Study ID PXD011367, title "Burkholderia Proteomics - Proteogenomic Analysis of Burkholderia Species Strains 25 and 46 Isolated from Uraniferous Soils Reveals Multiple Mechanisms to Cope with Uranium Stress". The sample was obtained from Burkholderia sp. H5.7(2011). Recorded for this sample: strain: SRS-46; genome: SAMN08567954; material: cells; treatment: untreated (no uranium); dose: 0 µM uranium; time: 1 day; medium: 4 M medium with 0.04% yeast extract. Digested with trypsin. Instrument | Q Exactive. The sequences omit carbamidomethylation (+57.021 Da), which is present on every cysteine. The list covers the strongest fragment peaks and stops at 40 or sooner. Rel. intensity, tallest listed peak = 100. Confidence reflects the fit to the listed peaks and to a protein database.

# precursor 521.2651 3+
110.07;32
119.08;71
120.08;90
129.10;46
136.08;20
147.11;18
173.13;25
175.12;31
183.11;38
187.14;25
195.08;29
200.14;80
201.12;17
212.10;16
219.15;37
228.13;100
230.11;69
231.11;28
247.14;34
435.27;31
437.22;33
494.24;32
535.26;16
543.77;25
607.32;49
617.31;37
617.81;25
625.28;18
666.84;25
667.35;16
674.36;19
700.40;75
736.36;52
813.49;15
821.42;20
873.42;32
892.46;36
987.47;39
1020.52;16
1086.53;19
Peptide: TQVFVNHEGDLFR [very strong]
Modified residues: none
Calculated mass: 1560.7685 Da
Precursor error: +3.2 ppm
Observed mass: 1560.773 Da
Residues whose order the peaks leave open: T1-Q2, G9-D10, L11-F12
Annotated peaks: 228.13 -> internal QV; 120.08 -> imm F; 200.14 -> internal QV-CO; 230.11 -> b2; 736.36 -> y6; 607.32 -> y5; 987.47 -> y8; 617.31 -> y10 2+; 219.15 -> internal VF-CO; 247.14 -> internal VF; 437.22 -> y7 2+; 494.24 -> y8 2+; 110.07 -> imm H; 873.42 -> y7; 175.12 -> y1; 435.27 -> y3; 666.84 -> y11 2+; 543.77 -> y9 2+; 1086.53 -> y9; 535.26 -> y9-NH3 2+; 212.10 -> b2-H2O